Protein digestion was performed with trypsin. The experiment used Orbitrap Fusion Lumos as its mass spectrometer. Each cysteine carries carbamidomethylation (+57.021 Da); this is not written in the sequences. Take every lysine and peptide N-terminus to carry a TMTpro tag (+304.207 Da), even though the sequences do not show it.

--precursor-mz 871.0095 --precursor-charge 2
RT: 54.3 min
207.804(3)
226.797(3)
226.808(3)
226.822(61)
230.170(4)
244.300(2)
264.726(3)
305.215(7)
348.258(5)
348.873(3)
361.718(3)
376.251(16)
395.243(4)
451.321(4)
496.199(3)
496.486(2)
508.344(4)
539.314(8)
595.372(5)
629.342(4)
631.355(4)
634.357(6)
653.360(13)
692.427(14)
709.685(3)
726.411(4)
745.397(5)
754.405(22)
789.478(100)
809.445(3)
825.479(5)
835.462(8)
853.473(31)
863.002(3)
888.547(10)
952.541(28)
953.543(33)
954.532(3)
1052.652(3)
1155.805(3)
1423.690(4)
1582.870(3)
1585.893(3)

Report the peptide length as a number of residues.
11 residues long.

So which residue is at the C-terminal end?
The residue is lysine (K).

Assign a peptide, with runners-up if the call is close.
1) AYNTVVPPSGK | confident

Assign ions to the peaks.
{"305.215": "cleaved tag", "348.258": "a1", "376.251": "b1", "395.243": "y5^2", "451.321": "y1", "508.344": "y2", "539.314": "b2", "595.372": "y3", "653.360": "b3", "692.427": "y4", "726.411": "a4", "754.405": "b4", "789.478": "y5", "825.479": "a5", "835.462": "b5-H2O", "853.473": "b5", "888.547": "y6", "952.541": "b6", "953.543": "b6 13C"}

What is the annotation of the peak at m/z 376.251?
m/z 376.251 is assigned as b1, that is, the first residue (A), charge 1+.